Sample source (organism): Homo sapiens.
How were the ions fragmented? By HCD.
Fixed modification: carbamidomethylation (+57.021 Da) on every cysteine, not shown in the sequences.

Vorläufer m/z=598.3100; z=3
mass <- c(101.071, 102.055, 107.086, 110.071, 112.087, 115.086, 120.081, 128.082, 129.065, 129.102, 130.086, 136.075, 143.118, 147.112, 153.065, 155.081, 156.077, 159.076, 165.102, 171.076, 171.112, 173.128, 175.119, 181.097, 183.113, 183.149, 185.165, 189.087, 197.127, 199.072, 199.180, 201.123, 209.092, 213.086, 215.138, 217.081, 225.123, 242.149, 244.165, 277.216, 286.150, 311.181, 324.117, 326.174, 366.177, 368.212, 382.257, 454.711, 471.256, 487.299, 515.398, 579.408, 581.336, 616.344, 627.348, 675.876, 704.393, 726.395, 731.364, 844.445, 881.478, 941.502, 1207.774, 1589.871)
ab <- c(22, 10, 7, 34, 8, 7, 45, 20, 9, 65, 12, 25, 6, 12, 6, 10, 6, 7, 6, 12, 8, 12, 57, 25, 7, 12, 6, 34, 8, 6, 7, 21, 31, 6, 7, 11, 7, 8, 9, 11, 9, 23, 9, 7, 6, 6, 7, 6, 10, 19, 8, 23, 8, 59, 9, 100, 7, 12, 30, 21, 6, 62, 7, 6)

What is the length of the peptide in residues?
Residue count: 16.

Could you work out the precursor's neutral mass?
M = (m/z − 1.00728) × 3 = 1791.908 Da.

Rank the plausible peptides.
EPDTPGRVPLDEALQR [99%]

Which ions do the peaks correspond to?
Imm-Q: 101.071
a1+: 102.055
Imm-R-NH3: 112.087
int. PG: 155.081
y1+: 175.119
int. DT-CO: 189.087
int. VP: 197.127
int. DT-H2O: 199.072
b2-H2O+: 209.092
int. PD: 213.086
int. DT: 217.081
int. LQ: 242.149
y2-NH3+: 286.150
int. PGR: 311.181
b3-H2O+: 324.117
y8++: 471.256
y4+: 487.299
y5+: 616.344
y11++: 627.348
y12++: 675.876
y13++: 726.395
y6+: 731.364
y7+: 844.445
y8+: 941.502

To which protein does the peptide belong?
Plectin (PLEC, Q15149), residues 4536 to 4551.

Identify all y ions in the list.
y1, y4, y5, y6, y7, y8, y11, y12 and y13.